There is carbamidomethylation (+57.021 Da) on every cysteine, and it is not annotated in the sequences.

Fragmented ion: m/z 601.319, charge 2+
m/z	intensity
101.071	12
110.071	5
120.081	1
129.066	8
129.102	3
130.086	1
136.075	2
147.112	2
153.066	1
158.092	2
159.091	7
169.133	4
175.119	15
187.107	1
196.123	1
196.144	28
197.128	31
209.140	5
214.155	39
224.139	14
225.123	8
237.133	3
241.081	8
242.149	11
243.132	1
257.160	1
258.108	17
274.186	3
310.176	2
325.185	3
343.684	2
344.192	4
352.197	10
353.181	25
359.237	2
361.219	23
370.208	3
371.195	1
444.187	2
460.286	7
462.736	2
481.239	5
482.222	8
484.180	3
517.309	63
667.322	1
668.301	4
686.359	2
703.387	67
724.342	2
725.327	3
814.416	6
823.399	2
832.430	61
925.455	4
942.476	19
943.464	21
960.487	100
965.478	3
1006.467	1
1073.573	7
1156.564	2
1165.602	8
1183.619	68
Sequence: QIQEWGVSVR - firm, 99%
Mods: none
Monoisotopic mass: 1200.6251 Da
Matched intensity: 74%
Bonds covered: 9 of 9
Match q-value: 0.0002
Observed mass: 1200.623 Da
Peak assignments: y8 = 960.487; y6 = 703.387; y5 = 517.309; y7 = 832.430; a2 = 214.155; b3-NH3 = 353.181; y3 = 361.219; y8-NH3 = 943.464; y8-H2O = 942.476; internal QE = 258.108; y1 = 175.119; b2-H2O = 224.139; a1 = 101.071; b2 = 242.149; y6++ = 352.197; b4-NH3 = 482.222; b2-NH3 = 225.123; W immonium = 159.091; y9 = 1073.573; y4 = 460.286; y7-H2O = 814.416; b4-H2O = 481.239; b5-NH3 = 668.301; y3-NH3 = 344.192; y2 = 274.186; b3 = 370.208; b6-NH3 = 725.327; y6-NH3++ = 343.684; y6-NH3 = 686.359; internal QEW = 444.187; y1-NH3 = 158.092; b6-H2O = 724.342; internal IQE = 371.195; b5-H2O = 667.322; internal VS = 187.107; y2-NH3 = 257.160

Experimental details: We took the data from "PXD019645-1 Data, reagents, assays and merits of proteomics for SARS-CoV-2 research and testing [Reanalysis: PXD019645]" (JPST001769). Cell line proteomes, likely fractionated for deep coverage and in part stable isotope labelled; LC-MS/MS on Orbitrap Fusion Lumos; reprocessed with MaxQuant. The proteins underwent trypsin digestion. Acquired on Orbitrap Fusion Lumos.